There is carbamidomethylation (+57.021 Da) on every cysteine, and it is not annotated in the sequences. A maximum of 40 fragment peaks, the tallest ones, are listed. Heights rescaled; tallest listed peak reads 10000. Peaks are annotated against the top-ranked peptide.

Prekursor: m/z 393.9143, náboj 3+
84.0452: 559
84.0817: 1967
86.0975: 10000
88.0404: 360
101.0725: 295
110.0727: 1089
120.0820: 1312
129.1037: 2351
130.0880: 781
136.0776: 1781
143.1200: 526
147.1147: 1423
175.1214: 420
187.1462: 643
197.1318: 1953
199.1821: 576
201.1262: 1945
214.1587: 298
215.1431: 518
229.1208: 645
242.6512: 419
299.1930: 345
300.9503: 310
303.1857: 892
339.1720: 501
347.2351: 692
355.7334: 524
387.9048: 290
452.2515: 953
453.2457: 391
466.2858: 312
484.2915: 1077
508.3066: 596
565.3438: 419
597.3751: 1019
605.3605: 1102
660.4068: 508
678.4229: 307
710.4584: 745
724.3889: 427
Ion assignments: 147.1147 y1 +K, 347.2351 y3 +SL, 484.2915 y4 +H, 242.6512 y4^2, 597.3751 y5 +I, 299.1930 y5^2, 710.4584 y6 +I, 355.7334 y6^2, 129.1037 y1-H2O, 130.0880 y1-NH3, 466.2858 y4-H2O, 339.1720 b3-H2O, 452.2515 b4-H2O, 453.2457 b4-NH3, 565.3438 b5-H2O, 678.4229 b6-H2O, 508.3066 b9-H2O^2, 101.0725 a1, 214.1587 a2, 387.9048 precursor-H2O^3, 201.1262 internal SL, 229.1208 internal LD, 84.0452 imm. Q-NH3, 84.0817 imm. K-NH3, 86.0975 imm. L/I, 88.0404 imm. D, 110.0727 imm. H
Proposed peptides:
#1 QLDIIIHSLK (99%)
Modifications: none
Molecular formula: C54H94N14O15
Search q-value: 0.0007
Precursor neutral mass: 1178.721 Da
Peptide ends: one end was not made by the enzyme
Residues the ladder does not order: Q1-I4, S8-L9

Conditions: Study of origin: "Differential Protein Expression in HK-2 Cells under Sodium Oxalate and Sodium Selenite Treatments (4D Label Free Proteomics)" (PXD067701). The sample under study is from Homo sapiens. Experimental condition: strain: HK-2; material: cells. Digestion protease: trypsin. Acquisition: HCD on Q Exactive.